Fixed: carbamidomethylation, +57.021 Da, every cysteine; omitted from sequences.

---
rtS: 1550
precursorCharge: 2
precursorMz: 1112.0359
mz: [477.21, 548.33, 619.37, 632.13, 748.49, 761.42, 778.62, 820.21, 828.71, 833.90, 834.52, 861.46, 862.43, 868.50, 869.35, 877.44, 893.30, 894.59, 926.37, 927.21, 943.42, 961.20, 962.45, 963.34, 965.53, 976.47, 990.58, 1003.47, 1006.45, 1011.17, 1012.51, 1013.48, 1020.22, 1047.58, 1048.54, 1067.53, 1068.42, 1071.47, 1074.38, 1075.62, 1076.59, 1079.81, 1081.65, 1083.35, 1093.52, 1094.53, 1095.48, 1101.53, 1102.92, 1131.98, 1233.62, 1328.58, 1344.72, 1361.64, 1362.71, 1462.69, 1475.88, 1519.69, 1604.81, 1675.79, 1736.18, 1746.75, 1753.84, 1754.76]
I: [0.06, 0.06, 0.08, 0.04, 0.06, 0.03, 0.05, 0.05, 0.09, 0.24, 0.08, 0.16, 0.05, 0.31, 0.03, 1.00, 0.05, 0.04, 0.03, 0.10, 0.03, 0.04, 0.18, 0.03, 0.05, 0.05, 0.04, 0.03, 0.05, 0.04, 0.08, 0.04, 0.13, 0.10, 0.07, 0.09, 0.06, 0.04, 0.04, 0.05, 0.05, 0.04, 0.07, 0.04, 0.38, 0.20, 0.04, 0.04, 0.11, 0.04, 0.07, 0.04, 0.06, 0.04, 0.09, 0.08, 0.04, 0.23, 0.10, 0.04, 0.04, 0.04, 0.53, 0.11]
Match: AIDAVPHGTQEQDIEAASSQR (99%)
Mods: none | Molecular formula: C91H147N29O36 | Precursor mass error: +0.4 ppm | Share of listed intensity explained: 64% | Backbone bonds with an ion: 15 of 20 | Neutral mass: 2222.057 Da | Residues whose order the peaks leave open: P6-H7, E11-Q12, S18-R21
Fragment assignments: y4 at 477.21, y5 at 548.33, y6 at 619.37, y7 at 748.49, b8 at 761.42, a9 at 834.52, y8 at 861.46, b9 at 862.43, y16-H2O^2+ at 868.50, y16^2+ at 877.44, y17^2+ at 927.21, y18^2+ at 962.45, y9 at 976.47, b10 at 990.58, y19^2+ at 1020.22, y20-H2O^2+ at 1067.53, y20^2+ at 1076.59, b11-H2O at 1101.53, precursor-H2O^2+ at 1102.92, y11 at 1233.62, y12 at 1361.64, b13 at 1362.71, y13 at 1462.69, b14 at 1475.88, y14 at 1519.69, b15 at 1604.81, b16 at 1675.79, b17 at 1746.75, y16 at 1753.84, y16 M+1 at 1754.76

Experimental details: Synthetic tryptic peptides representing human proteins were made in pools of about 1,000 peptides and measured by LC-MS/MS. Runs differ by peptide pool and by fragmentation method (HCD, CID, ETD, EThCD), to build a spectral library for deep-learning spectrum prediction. Experimental condition: run type: standard; material: synthetic tryptic peptide pool. Fragmentation by CID; spectra measured on Orbitrap Fusion ETD. Fragments were measured at unit resolution, so match them within 0.5 m/z. These are synthetic peptides, not a digest.